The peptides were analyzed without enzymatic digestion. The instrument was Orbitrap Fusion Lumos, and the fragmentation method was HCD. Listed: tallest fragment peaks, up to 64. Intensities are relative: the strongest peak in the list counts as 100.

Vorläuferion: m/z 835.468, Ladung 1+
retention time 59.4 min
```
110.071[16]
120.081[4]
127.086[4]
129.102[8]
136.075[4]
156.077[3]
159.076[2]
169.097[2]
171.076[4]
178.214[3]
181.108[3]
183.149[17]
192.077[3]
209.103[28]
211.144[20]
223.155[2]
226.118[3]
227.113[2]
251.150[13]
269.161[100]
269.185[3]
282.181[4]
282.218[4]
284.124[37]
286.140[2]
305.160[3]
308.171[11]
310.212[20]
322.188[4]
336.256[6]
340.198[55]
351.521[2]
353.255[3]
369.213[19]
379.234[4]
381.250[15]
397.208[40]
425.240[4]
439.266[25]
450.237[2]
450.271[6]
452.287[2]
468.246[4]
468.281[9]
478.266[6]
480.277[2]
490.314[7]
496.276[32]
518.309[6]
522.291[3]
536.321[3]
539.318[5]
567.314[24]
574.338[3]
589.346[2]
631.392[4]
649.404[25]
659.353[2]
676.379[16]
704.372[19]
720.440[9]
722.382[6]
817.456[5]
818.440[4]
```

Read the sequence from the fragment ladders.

For precursor m/z 835.468 and charge 1+: neutral mass 834.461 Da.

y ladder as read from the C-terminus, with water plus a proton (19.018) as the base:
y2 269.161: +250.143 = a gap that could be H + L/I
y3 340.198: +71.037 = A
y4 439.266: +99.068 = V
y6 649.404: +210.138 = a gap that could be L/I + P
y7 720.440: +71.036 = A
What is left from the last y ion to MH+: 115.03 = D

b series, N-terminal residue first, counted from a proton (1.007):
b? 284.124: +283.117 = a gap that could be P + W
b? 397.208: +113.084 = L/I
b? 496.276: +99.068 = V
b? 567.314: +71.038 = A
b? 704.372: +137.058 = H
End of the b ladder to MH+ - H2O: 113.09 = L/I

Given the precursor mass, the b ion at 284.124 and the y ion at 649.404 break bonds that are 97.05 apart: P

Calculated mass 834.460 Da; matched peptide DAPIVAHL. These steps cannot tell L from I.

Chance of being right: 99%
What each peak is: 110.071 = imm H, 159.076 = a2, 169.097 = int AP, 181.108 = int AH-CO, 183.149 = int PI-CO, 209.103 = int AH, 211.144 = int PI, 251.150 = y2-H2O, 269.161 = y2, 282.181 = int API, 284.124 = b3, 308.171 = int VAH, 310.212 = int PIV, 322.188 = y3-H2O, 340.198 = y3, 369.213 = a4, 381.250 = int APIV, 397.208 = b4, 439.266 = y4, 468.281 = a5, 478.266 = b5-H2O, 496.276 = b5, 518.309 = int PIVAH, 539.318 = a6, 567.314 = b6, 649.404 = y6, 676.379 = a7, 704.372 = b7, 720.440 = y7, 817.456 = prec-H2O, 818.440 = prec-NH3